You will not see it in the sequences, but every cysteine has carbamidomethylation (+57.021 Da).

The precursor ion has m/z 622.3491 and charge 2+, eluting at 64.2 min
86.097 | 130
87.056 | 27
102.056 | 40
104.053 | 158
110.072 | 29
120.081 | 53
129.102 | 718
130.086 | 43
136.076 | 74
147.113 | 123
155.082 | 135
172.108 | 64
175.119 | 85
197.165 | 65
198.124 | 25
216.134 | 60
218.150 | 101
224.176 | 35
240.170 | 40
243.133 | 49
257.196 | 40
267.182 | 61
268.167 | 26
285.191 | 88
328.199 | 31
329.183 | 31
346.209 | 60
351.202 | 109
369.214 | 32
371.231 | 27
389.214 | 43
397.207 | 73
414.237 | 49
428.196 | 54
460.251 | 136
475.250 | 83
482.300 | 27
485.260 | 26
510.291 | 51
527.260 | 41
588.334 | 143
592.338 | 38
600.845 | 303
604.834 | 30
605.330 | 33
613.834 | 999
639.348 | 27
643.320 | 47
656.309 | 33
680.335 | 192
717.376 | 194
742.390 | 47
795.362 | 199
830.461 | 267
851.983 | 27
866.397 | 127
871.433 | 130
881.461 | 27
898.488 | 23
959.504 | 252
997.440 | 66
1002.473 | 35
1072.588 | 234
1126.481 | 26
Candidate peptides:
1. [Carbamyl]-KLELELEQAK (confidence 0.99)
Mods: carbamylation on the N-terminus
Formula: C54H94N14O19
Monoisotopic mass: 1242.6820 Da
Error: +1.3 ppm
Share of listed intensity explained: 61%
Source protein: Pre-mRNA cleavage complex 2 protein Pcf11 (PCF11, O94913)
Protein positions: 222-231
Protein's organism: Homo sapiens
Marked peaks: y1 (147.113), y2 (218.150), y3 (346.209), y4 (475.250), y5 (588.334), y6 (717.376), y7 (830.461), y8 (959.504), y9 (1072.588), b1 (172.108), b2 (285.191), b3 (414.237), b7 (898.488), y1-H2O (129.102), y1-NH3 (130.086), y3-H2O (328.199), y3-NH3 (329.183), b2-H2O (267.182), b2-NH3 (268.167), b3-NH3 (397.207), b4-NH3 (510.291), b7-NH3 (881.461), a2 (257.196), prec-NH3²⁺ (613.834), internal-LE (243.133), internal-LELE (485.260), imm L/I (86.097), imm E (102.056)

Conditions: Organism of origin: Homo sapiens. Recorded for this sample: strain: U2OS; treatment: untreated; time: 0 h; extract: His10-SUMO-2 conjugate purification (denaturing). The digest was prepared with trypsin. Fragmentation by HCD.